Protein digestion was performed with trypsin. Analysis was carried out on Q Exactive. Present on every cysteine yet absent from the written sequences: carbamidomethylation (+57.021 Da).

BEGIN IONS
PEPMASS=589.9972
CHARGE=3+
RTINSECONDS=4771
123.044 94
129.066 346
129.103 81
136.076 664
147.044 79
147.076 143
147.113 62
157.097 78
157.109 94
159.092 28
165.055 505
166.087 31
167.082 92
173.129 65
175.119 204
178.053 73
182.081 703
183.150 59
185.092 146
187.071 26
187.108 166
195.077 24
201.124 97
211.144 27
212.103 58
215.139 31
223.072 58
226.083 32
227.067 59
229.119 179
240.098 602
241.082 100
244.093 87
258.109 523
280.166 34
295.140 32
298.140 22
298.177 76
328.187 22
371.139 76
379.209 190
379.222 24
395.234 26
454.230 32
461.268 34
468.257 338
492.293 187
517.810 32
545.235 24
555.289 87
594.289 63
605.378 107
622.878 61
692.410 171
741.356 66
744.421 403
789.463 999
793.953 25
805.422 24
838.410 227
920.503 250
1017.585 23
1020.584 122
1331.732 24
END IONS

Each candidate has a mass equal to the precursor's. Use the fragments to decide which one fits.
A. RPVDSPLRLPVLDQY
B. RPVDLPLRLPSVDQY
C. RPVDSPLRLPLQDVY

Answer: C (RPVDSPLRLPLQDVY).

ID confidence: 99%
Peak assignments: 136.076 immonium Y, 182.081 y1, 280.166 int. SPL-H2O, 298.177 int. SPL, 454.230 int. PLQD, 461.268 b8++, 468.257 b4, 517.810 b9++, 555.289 b5, 622.878 b11++, 744.421 b13++, 793.953 b14++, 1017.585 b9-NH3